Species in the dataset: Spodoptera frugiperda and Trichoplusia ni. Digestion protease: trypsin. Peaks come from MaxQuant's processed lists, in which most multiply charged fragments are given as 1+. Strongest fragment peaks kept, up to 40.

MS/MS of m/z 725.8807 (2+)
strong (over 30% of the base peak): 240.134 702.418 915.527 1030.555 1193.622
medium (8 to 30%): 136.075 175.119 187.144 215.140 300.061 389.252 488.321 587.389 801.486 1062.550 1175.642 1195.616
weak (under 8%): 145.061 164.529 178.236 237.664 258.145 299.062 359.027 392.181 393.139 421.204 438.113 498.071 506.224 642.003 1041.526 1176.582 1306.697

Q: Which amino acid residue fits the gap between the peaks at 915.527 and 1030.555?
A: The step is 115.028; aspartate (D) has residue mass 115.027 and matches it.

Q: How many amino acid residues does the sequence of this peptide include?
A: The peptide has 12 residues.

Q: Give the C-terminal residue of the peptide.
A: R = arginine.

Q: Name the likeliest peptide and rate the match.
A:
  [Carbamyl]-TLYDNVDVVTIR (highly likely)

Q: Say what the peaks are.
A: 175.119: y1; 389.252: y3; 488.321: y4; 587.389: y5; 702.418: y6; 801.486: y7; 915.527: y8; 1030.555: y9; 1193.622: y10; 1306.697: y11; 145.061: b1; 258.145: b2; 421.204: b3; 1176.582: y10-17; 240.134: b2-18; 187.144: TI-28 internal; 215.140: TI internal; 392.181: LYD internal; 393.139: YDN internal; 506.224: LYDN internal; 136.075: imm Y

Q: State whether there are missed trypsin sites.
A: No.

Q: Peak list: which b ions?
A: b1, b2 and b3.

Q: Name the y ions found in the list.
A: y1, y3, y4, y5, y6, y7, y8, y9, y10 and y11.